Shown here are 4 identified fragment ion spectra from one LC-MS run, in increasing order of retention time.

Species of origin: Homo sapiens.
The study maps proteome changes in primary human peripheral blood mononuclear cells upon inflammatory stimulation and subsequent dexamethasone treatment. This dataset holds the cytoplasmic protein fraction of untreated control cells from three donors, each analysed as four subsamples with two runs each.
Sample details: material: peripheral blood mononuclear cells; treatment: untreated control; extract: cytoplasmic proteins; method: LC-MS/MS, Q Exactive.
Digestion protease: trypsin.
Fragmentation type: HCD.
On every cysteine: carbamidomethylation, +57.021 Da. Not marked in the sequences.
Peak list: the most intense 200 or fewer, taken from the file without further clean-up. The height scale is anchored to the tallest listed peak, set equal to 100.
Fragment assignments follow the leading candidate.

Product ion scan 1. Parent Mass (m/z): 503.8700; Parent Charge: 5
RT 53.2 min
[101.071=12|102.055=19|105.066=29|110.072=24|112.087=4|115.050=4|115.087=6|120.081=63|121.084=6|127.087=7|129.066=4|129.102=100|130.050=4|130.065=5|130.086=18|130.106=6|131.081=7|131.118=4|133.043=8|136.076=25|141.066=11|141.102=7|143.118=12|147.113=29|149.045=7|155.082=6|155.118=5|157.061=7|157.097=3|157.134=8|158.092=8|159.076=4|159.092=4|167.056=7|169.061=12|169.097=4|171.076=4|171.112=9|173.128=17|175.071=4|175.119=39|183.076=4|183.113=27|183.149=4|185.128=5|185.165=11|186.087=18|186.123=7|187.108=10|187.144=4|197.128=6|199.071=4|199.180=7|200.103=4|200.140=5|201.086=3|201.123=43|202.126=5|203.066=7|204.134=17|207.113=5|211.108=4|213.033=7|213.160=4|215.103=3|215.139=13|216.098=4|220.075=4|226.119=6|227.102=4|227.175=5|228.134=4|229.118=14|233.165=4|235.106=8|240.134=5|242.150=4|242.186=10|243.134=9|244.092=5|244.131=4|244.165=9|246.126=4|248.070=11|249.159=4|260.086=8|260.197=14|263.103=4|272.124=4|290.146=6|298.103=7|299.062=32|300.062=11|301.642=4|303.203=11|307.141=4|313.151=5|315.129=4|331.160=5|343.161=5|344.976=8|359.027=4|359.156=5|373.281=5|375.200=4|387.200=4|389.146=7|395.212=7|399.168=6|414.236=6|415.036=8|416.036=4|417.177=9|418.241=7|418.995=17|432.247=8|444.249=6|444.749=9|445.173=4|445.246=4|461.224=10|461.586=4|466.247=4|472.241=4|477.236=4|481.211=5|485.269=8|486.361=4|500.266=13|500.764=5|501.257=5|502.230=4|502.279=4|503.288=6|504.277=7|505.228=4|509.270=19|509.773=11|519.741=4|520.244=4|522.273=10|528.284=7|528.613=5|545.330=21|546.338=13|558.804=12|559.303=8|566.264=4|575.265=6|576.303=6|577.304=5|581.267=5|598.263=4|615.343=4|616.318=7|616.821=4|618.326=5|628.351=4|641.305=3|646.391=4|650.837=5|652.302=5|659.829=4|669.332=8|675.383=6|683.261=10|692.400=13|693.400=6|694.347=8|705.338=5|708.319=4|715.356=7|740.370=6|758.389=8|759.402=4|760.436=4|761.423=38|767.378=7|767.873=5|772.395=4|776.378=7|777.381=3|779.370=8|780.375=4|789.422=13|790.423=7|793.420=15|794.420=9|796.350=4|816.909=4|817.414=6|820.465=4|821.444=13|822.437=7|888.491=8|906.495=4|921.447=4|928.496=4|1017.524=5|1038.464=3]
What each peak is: [(175.119, "y_1 +R"), (290.146, "y_2 +D"), (418.241, "y_3 +K"), (675.383, "y_5 +EK"), (789.422, "y_6 +N"), (395.212, "y_6 2+"), (888.491, "y_7 +V"), (444.749, "y_7 2+"), (1017.524, "y_8 +E"), (509.270, "y_8 2+"), (558.804, "y_9 2+ +V"), (616.318, "y_10 2+ +D"), (659.829, "y_11 2+ +S"), (767.378, "y_14 2+ +GGT"), (816.909, "y_15 2+ +V"), (201.123, "b_2 +LS"), (472.241, "b_5 +DGV"), (158.092, "y_1-NH3"), (772.395, "y_6-NH3"), (928.496, "y_17-H2O 2+"), (183.113, "b_2-H2O"), (173.128, "a_2"), (444.249, "a_5"), (500.266, "parent-H2O 5+"), (102.055, "imm E"), (112.087, "imm R-NH3"), (202.126, "b_2 13C"), (509.773, "y_8 2+ 13C"), (559.303, "y_9 2+ 13C"), (616.821, "y_10 2+ 13C"), (767.873, "y_14 2+ 13C"), (790.423, "y_6 13C"), (817.414, "y_15 2+ 13C")]
Assignment: LSDGVAVLKVGGTSDVEVNEKKDR (good)
Mass error: -6.1 ppm | Cleavages seen: 14 of 23 | Order taken from the database: L1-S2, D3-V5, A6-K9, G11-T13, E20-K21

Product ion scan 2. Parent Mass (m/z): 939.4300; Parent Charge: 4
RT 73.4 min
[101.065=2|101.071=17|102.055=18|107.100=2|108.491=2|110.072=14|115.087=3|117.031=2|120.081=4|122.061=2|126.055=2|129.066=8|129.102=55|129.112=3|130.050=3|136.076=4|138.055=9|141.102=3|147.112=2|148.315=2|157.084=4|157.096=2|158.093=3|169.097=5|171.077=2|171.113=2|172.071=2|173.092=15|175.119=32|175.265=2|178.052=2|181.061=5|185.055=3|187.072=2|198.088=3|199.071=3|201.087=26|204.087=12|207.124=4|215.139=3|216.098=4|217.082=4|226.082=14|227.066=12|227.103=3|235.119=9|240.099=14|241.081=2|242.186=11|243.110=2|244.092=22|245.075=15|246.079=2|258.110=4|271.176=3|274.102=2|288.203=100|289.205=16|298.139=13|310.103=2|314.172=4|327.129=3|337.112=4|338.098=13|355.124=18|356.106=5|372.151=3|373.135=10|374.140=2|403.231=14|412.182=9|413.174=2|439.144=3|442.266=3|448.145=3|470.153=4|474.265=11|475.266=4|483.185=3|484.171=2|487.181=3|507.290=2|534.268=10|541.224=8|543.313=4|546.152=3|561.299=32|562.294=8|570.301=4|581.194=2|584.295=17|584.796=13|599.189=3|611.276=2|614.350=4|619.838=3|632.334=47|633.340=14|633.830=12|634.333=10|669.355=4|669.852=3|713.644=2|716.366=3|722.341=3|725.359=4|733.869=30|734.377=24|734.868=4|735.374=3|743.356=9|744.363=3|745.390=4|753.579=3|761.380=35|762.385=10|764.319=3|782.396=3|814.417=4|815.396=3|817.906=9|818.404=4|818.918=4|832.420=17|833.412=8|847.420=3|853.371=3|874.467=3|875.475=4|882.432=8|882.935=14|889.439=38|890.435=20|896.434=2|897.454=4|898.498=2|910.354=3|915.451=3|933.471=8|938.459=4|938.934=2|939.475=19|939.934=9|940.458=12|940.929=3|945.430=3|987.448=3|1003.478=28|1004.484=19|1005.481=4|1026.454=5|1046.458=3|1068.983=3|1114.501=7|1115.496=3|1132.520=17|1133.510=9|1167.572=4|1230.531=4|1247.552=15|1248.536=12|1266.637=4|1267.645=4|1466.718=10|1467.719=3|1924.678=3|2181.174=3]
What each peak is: [(175.119, "y_1 +R"), (288.203, "y_2 +L"), (403.231, "y_3 +D"), (474.265, "y_4 +A"), (561.299, "y_5 +S"), (632.334, "y_6 +A"), (761.380, "y_7 +E"), (889.439, "y_9 +GA"), (1003.478, "y_10 +N"), (1132.520, "y_11 +E"), (1247.552, "y_12 +D"), (201.087, "b_2 +AE"), (314.172, "b_3 +L"), (442.266, "b_4 +K"), (543.313, "b_5 +T"), (614.350, "b_6 +A"), (745.390, "b_7 +M"), (832.420, "b_8 +S"), (933.471, "b_9 +T"), (1167.572, "b_11 +PH"), (584.295, "b_11 2+"), (1266.637, "b_12 +V"), (633.830, "b_12 2+"), (669.355, "b_13 2+ +A"), (1466.718, "b_14 +E"), (733.869, "b_14 2+"), (782.396, "b_15 2+ +P"), (817.906, "b_16 2+ +A"), (882.432, "b_17 2+ +E"), (158.093, "y_1-NH3"), (271.176, "y_2-NH3"), (1114.501, "y_11-H2O"), (1230.531, "y_12-NH3"), (814.417, "b_8-H2O"), (815.396, "b_8-NH3"), (915.451, "b_9-H2O"), (725.359, "b_14-NH3 2+"), (173.092, "a_2"), (129.066, "internal GA"), (141.102, "internal PA-CO"), (169.097, "internal PA"), (171.113, "internal VA"), (172.071, "internal NG"), (187.072, "internal AD"), (207.124, "internal PH-CO"), (216.098, "internal EN-CO"), (217.082, "internal DE-CO"), (226.082, "internal EN-H2O"), (227.066, "internal DE-H2O"), (227.103, "internal EP"), (235.119, "internal PH"), (240.099, "internal EQ-H2O"), (242.186, "internal LK"), (243.110, "internal NGA"), (244.092, "internal EN"), (245.075, "internal DE"), (258.110, "internal EQ"), (274.102, "internal SAD"), (298.139, "internal AEP"), (355.124, "internal ENE-H2O"), (372.151, "internal NEQ"), (373.135, "internal ENE"), (412.182, "internal PAEN"), (487.181, "internal NEQD"), (534.268, "internal PHVAE"), (541.224, "internal PAENE"), (101.071, "imm Q"), (102.055, "imm E"), (110.072, "imm H"), (246.079, "internal DE 13C"), (289.205, "y_2 13C"), (374.140, "internal ENE 13C"), (475.266, "y_4 13C"), (584.796, "b_11 2+ 13C"), (633.340, "y_6 13C"), (634.333, "b_12 2+ 13C"), (669.852, "b_13 2+ 13C"), (734.377, "b_14 2+ 13C"), (762.385, "y_7 13C"), (818.404, "b_16 2+ 13C"), (882.935, "b_17 2+ 13C"), (890.435, "y_9 13C"), (1004.484, "y_10 13C"), (1005.481, "y_10 13C2"), (1115.496, "y_11-H2O 13C"), (1267.645, "b_12 13C"), (1467.719, "b_14 13C")]
Assignment: AELKTAMSTPHVAEPAENEQDEQDENGAEASADLR with an M+1 precursor (good)
Cleavages seen: 26 of 34 | Order taken from the database: A1-E2, P10-H11, N18-Q23, G27-A28

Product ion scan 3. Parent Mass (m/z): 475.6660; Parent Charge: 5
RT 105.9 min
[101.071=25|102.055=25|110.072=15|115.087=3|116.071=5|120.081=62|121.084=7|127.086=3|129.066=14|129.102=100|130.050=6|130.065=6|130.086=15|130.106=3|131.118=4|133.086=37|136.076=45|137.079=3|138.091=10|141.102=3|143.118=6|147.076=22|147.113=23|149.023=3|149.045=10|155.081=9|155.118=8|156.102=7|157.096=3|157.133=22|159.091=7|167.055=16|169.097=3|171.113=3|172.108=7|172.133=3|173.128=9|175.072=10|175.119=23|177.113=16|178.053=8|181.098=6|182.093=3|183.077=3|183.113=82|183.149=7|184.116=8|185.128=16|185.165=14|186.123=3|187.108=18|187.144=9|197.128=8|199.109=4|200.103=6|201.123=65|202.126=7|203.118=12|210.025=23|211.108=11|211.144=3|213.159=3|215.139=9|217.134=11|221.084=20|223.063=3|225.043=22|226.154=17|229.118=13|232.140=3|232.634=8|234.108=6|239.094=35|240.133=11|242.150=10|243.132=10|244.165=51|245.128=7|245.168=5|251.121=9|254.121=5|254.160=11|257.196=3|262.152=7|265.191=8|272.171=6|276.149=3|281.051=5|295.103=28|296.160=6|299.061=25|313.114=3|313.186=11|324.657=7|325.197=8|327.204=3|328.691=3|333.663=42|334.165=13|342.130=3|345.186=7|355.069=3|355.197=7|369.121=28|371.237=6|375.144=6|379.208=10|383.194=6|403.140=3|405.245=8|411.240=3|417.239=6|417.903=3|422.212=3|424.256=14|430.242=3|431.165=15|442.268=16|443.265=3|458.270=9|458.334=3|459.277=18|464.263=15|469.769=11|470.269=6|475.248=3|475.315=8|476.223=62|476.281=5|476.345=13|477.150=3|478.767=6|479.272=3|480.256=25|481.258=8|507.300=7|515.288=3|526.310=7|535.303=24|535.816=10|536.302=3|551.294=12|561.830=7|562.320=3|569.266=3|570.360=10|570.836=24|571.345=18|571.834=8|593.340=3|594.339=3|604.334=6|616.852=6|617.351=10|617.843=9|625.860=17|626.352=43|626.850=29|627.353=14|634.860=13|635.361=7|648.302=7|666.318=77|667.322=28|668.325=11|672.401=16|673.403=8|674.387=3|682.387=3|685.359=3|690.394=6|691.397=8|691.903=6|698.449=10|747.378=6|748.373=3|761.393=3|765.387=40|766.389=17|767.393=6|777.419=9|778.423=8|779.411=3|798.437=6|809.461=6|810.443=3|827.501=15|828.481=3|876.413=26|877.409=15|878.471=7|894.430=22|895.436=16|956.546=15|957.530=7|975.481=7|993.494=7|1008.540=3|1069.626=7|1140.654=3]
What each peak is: [(147.113, "y_1 +K"), (244.165, "y_2 +P"), (442.268, "y_4 +PT"), (570.360, "y_5 +K"), (698.449, "y_6 +K"), (827.501, "y_7 +E"), (956.546, "y_8 +E"), (478.767, "y_8 2+"), (1069.626, "y_9 +L"), (1140.654, "y_10 +A"), (570.836, "y_10 2+"), (634.860, "y_11 2+ +Q"), (691.397, "y_12 2+ +I"), (798.437, "y_14 2+ +DV"), (229.118, "b_2 +EV"), (779.411, "b_7"), (894.430, "b_8 +D"), (993.494, "b_9 +V"), (129.102, "y_1-H2O"), (130.086, "y_1-NH3"), (226.154, "y_2-H2O"), (327.204, "y_3-H2O"), (424.256, "y_4-H2O"), (405.245, "y_7-H2O 2+"), (469.769, "y_8-H2O 2+"), (526.310, "y_9-H2O 2+"), (561.830, "y_10-H2O 2+"), (562.320, "y_10-NH3 2+"), (625.860, "y_11-H2O 2+"), (626.352, "y_11-NH3 2+"), (682.387, "y_12-H2O 2+"), (211.108, "b_2-H2O"), (464.263, "b_4-H2O"), (232.634, "b_4-H2O 2+"), (535.303, "b_5-H2O"), (761.393, "b_7-H2O"), (876.413, "b_8-H2O"), (975.481, "b_9-H2O"), (765.387, "b_14-H2O 2+"), (102.055, "a_1"), (201.123, "a_2"), (296.160, "internal PTP"), (313.186, "internal IQA"), (325.197, "internal PRA"), (342.130, "internal PED"), (551.294, "internal PRAPE"), (666.318, "internal PRAPED"), (101.071, "imm Q"), (202.126, "a_2 13C"), (245.168, "y_2 13C"), (470.269, "y_8-H2O 2+ 13C"), (479.272, "y_8 2+ 13C"), (536.302, "b_5-H2O 13C"), (626.850, "y_11-NH3 2+ 13C"), (627.353, "y_11-NH3 2+ 13C2"), (635.361, "y_11 2+ 13C"), (667.322, "internal PRAPED 13C"), (668.325, "internal PRAPED 13C2"), (691.903, "y_12 2+ 13C"), (877.409, "b_8-H2O 13C"), (895.436, "b_8 13C")]
Assignment: EVPRAPEDVIQALEEKKPTPK (firm)
Mass error: +1.4 ppm | Cleavages seen: 14 of 20 | Order taken from the database: E1-V2, P3-E7, P18-T19

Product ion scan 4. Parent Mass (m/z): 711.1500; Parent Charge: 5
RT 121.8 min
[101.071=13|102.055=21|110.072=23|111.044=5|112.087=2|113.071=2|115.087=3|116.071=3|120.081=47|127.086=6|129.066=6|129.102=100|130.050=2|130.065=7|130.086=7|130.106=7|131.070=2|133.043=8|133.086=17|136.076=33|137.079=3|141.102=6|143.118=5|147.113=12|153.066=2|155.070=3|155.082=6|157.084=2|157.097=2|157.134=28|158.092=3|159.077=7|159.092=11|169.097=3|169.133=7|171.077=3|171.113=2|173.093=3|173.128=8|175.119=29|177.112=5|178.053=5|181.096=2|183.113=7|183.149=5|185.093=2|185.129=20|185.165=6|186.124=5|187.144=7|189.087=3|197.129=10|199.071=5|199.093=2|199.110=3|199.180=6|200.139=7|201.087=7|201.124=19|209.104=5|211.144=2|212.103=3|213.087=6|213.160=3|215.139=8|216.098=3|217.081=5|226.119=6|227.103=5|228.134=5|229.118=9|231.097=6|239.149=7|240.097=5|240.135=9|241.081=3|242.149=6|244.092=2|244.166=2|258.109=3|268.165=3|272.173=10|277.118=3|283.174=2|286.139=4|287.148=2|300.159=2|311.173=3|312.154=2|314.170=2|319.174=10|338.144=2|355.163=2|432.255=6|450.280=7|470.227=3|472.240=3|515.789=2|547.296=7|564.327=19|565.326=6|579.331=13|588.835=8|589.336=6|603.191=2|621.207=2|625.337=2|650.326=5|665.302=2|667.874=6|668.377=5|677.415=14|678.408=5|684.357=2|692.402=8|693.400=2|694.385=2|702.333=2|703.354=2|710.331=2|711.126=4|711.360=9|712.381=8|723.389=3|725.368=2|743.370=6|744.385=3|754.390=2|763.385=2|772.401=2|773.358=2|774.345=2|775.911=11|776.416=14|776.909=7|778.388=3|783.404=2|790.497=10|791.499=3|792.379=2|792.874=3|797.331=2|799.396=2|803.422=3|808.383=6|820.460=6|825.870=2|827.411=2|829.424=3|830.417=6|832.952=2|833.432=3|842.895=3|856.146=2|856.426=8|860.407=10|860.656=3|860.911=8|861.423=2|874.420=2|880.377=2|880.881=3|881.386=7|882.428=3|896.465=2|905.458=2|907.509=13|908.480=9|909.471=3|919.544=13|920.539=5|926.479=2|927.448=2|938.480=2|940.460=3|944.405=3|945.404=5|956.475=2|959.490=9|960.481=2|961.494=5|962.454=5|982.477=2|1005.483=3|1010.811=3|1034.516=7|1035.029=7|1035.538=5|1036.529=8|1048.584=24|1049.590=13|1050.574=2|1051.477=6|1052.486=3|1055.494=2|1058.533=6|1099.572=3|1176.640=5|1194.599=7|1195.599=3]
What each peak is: [(175.119, "y_1 +R"), (450.280, "y_3 +FK"), (564.327, "y_4 +N"), (677.415, "y_5 +I"), (790.497, "y_6 +L"), (919.544, "y_7 +E"), (1048.584, "y_8 +E"), (588.835, "y_9 2+ +K"), (667.874, "y_11 2+ +SA"), (775.911, "y_13 2+ +SE"), (185.129, "b_2 +LA"), (314.170, "b_3 +E"), (650.326, "b_6 +AHQ"), (778.388, "b_7 +Q"), (880.377, "b_14 2+"), (944.405, "b_15 2+ +Q"), (158.092, "y_1-NH3"), (547.296, "y_4-NH3"), (515.789, "y_8-H2O 2+"), (723.389, "y_12-H2O 2+"), (157.134, "a_2"), (338.144, "internal EAH"), (101.071, "imm Q"), (102.055, "imm E"), (110.072, "imm H"), (112.087, "imm R-NH3"), (120.081, "imm F"), (133.043, "imm C(cam)"), (565.326, "y_4 13C"), (589.336, "y_9 2+ 13C"), (668.377, "y_11 2+ 13C"), (776.416, "y_13 2+ 13C"), (791.499, "y_6 13C"), (880.881, "b_14 2+ 13C"), (1049.590, "y_8 13C")]
Assignment: LAEAHQQECCQKFEQLSESAKEELINFKR with an M+1 precursor (good)
Cleavages seen: 16 of 28 | Order taken from the database: L1-A2, A4-Q6, E8-E14, S17-E18, S19-A20, F27-K28